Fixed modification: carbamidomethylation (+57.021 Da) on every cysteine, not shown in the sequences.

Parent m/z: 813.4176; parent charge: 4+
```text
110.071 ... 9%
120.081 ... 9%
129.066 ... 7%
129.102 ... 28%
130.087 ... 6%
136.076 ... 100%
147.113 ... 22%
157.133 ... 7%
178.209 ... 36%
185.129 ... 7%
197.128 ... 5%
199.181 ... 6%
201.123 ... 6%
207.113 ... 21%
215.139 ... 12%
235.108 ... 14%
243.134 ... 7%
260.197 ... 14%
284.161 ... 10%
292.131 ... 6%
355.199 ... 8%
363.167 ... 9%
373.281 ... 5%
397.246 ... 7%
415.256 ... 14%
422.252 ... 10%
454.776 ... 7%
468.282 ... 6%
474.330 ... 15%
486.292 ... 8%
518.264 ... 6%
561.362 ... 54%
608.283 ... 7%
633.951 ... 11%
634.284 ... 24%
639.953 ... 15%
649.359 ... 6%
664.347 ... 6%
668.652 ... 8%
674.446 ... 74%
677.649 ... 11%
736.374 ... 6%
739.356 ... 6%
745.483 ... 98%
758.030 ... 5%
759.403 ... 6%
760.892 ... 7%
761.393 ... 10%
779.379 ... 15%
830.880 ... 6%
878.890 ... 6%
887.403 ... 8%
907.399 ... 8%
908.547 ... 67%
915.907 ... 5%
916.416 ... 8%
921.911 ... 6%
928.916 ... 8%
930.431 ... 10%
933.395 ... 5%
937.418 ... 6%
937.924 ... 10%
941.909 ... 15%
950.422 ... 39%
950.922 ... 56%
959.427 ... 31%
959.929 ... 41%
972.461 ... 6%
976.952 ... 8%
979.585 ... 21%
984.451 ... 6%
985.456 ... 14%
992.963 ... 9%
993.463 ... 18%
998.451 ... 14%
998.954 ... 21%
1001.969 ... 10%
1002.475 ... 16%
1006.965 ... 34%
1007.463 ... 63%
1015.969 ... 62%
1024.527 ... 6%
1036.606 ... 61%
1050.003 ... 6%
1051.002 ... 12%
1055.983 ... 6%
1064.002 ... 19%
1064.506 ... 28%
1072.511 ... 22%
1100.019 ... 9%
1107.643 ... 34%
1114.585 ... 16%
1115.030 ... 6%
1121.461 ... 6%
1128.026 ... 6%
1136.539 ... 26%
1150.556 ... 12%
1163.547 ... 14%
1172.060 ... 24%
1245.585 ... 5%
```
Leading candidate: [+42.0106]-KIHQN[+0.9840]N[+0.9840]GLDTENNHNGSLLAGAYAISTLIK
Assignment confidence: moderate, 75%
Could also be: [+42.0106]-KIHQ[+0.9840]NN[+0.9840]GLDTENNHNGSLLAGAYAISTLIK, very weak, 10%
What each peak is under the best match: {"147.113": "y1", "260.197": "y2", "373.281": "y3", "474.330": "y4", "561.362": "y5", "674.446": "y6", "745.483": "y7", "908.547": "y8", "454.776": "y8^2", "979.585": "y9", "1036.606": "y10", "1107.643": "y11", "664.347": "b5", "779.379": "b6", "1064.506": "b9", "887.403": "b15^2", "915.907": "b16^2", "959.427": "b17^2", "639.953": "b17^3", "1015.969": "b18^2", "677.649": "b18^3", "1072.511": "b19^2", "1136.539": "b21^2", "758.030": "b21^3", "1172.060": "b22^2", "129.102": "y1-H2O", "130.087": "y1-NH3", "878.890": "b15-NH3^2", "907.399": "b16-NH3^2", "950.422": "b17-H2O^2", "950.922": "b17-NH3^2", "1006.965": "b18-H2O^2", "1007.463": "b18-NH3^2", "1064.002": "b19-NH3^2", "1128.026": "b21-NH3^2", "1163.547": "b22-NH3^2", "129.066": "int. AG", "157.133": "int. LA-CO", "185.129": "int. LA", "197.128": "int. TL-H2O", "201.123": "int. SL", "207.113": "int. AY-CO", "215.139": "int. TL", "235.108": "int. AY", "292.131": "int. GAY", "363.167": "int. AGAY", "415.256": "int. ISTL", "110.071": "imm H", "136.076": "imm Y", "916.416": "b16^2+i", "959.929": "b17^2+i"}

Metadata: Sample from Borreliella burgdorferi. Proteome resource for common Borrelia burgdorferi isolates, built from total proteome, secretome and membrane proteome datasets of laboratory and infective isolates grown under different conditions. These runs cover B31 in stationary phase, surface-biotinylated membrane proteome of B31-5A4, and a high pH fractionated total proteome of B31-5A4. The sample: run type: fraction series; strain: B31-5A4; extract: total proteome, high pH reversed-phase fractionation; fraction: fraction 9.